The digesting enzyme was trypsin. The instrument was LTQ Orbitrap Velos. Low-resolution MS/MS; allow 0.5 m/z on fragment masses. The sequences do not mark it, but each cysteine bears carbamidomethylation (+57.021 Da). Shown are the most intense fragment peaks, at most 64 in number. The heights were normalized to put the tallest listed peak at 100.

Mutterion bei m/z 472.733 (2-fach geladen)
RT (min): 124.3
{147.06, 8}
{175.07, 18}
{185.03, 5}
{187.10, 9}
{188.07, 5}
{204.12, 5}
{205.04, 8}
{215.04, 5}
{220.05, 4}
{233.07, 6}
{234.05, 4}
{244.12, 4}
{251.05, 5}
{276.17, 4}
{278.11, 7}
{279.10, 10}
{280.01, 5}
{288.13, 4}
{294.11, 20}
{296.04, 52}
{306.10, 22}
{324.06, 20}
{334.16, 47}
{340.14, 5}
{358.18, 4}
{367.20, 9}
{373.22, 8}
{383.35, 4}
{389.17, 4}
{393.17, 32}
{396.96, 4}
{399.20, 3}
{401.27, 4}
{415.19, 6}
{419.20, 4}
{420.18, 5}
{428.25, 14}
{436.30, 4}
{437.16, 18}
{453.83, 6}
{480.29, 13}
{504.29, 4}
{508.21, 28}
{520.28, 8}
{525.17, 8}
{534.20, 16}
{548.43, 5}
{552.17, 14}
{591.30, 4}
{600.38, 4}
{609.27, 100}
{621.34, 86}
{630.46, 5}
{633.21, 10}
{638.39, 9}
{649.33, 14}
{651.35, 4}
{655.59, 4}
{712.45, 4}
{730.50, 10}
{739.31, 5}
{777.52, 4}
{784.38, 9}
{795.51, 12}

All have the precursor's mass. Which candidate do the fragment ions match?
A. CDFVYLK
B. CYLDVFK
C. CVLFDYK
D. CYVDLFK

Select B (CYLDVFK). How many b and y ions match? 4 for A, 10 for B, 5 for C and 7 for D.

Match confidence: firm
Interpreted peaks: 621.34 [y5], 296.04 [a2], 393.17 [y3], 508.21 [y4], 306.10 [b2-H2O], 294.11 [y2], 324.06 [b2], 437.16 [b3], 534.20 [b4-H2O], 552.17 [b4], 633.21 [b5-H2O], 784.38 [y6], 147.06 [y1], 651.35 [b5], 276.17 [y2-H2O], 419.20 [b3-H2O]